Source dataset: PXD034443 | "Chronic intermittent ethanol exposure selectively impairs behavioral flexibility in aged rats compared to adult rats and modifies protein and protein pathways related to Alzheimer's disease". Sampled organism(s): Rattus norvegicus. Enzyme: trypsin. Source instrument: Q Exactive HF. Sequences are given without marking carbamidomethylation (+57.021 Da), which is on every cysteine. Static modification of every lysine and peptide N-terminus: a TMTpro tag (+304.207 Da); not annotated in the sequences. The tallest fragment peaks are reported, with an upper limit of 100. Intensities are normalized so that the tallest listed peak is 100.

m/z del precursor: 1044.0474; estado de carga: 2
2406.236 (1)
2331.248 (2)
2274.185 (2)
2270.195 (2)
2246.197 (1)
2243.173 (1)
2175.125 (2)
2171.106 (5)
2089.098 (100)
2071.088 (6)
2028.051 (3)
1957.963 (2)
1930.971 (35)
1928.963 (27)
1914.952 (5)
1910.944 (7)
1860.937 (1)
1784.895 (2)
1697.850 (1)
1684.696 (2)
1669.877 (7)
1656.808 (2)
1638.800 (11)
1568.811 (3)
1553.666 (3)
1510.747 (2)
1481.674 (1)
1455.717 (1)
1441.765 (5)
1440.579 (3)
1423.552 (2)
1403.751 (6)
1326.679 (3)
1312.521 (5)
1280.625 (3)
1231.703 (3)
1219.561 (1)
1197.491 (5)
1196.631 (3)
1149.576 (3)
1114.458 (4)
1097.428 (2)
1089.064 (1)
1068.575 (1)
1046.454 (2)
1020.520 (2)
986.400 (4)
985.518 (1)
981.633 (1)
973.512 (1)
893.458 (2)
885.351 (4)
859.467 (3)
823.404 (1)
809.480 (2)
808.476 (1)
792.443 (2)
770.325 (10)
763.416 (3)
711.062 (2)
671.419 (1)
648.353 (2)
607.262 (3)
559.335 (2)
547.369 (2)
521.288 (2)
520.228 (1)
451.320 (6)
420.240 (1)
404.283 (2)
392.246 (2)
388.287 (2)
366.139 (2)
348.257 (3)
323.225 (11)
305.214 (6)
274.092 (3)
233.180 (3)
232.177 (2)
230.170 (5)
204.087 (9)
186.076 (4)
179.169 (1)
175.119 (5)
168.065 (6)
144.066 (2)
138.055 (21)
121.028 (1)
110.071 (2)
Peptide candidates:
- SELEEQQMHLNVGLR [90%]
Mods: only the fixed ones | Chemical formula: C82[13C]7H148N24[15N]2O29S | Calculated monoisotopic mass: 2086.0802 Da | Intensity explained: 6% | Backbone bonds with an ion: 7 of 14 | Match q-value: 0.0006 | Measured neutral mass: 2086.080 Da
Annotated peaks: 175.119 y(1) +R | 671.419 y(6) | 808.476 y(7) +H | 392.246 b(1) +S | 521.288 b(2) +E | 763.416 b(4) +LE | 1020.520 b(6) +EQ | 110.071 immonium H | 305.214 tag ion